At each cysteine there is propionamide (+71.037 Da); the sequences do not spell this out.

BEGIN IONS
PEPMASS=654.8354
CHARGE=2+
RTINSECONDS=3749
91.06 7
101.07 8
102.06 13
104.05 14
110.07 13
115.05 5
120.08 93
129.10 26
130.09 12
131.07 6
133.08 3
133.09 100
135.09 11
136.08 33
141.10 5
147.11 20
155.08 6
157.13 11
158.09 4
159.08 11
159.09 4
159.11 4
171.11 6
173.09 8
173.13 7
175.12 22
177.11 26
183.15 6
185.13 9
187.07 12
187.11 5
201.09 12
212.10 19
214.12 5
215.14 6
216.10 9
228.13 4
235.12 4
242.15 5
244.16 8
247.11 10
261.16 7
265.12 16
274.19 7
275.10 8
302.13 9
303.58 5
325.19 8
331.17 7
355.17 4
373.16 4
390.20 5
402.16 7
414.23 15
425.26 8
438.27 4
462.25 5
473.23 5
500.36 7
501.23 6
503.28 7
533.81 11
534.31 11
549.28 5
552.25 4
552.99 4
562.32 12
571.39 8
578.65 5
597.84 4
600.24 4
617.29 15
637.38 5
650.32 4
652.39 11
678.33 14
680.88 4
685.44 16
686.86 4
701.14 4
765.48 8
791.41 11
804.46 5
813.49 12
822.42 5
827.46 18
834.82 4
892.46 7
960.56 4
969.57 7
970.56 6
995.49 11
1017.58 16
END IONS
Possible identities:
- AELGFLESCLR: 0.99
Formula: C57H93N15O18S; Precursor error: +1.4 ppm; Share of listed intensity explained: 20%; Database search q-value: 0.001; Observed mass: 1307.656 Da; Residues whose order the peaks leave open: A1-E2, G4-F5, C9-L10
Marked peaks: 120.08 = immonium F, 175.12 = y1, 678.33 = y5, 102.06 = immonium E, 201.09 = b2, 995.49 = y8, 791.41 = y6, 173.09 = a2, 549.28 = y4, 462.25 = y3, 158.09 = y1-NH3
Probably co-isolated: DATNVGDEGGFAPNILENK, 3+, precursor 654.31. Ions: 147.11 = y1, 187.07 = b2, 261.16 = y2, 390.20 = y3, 402.16 = b4, 501.23 = b5, 503.28 = y4, 827.46 = y7

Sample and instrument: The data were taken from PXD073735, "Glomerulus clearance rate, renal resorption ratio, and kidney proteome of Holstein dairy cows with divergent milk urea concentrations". Material from Bos taurus was analysed. Experimental condition: strain: German Holstein; material: kidney cortex and medulla; medium: total mixed ration, 15% crude protein. Cleaved with trypsin. Acquisition was done on Q Exactive HF.